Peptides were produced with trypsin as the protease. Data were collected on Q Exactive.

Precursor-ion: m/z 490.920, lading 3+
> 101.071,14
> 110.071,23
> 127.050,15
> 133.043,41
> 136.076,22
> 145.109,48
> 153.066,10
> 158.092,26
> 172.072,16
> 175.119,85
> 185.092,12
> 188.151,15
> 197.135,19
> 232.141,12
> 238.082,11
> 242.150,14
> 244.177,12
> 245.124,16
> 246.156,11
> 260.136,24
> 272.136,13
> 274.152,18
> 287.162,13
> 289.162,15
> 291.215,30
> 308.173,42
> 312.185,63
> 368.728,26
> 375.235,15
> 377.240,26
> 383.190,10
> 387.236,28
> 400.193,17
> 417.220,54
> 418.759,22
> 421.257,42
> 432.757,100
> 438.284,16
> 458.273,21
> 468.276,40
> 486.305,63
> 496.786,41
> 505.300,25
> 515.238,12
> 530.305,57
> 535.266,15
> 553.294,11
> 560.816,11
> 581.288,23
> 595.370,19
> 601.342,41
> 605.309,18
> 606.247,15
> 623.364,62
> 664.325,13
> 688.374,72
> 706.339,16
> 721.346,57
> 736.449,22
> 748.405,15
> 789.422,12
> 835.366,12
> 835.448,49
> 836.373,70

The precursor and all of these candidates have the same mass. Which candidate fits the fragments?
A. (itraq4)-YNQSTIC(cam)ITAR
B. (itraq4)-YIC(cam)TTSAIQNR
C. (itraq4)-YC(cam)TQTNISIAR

The answer is B. Matches (b and y ions) = 3 for A, 10 for B and 3 for C.

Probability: 99%
Assignments:
101.071,Q immonium
133.043,C(cam) immonium
136.076,Y immonium
145.109,tag ion
158.092,y1-NH3
175.119,y1
272.136,y2-NH3
289.162,y2
308.173,b1
400.193,y3-NH3
417.220,y3
421.257,b2
530.305,y4
553.294,a3
581.288,b3
601.342,y5
664.325,b4-H2O
688.374,y6
789.422,y7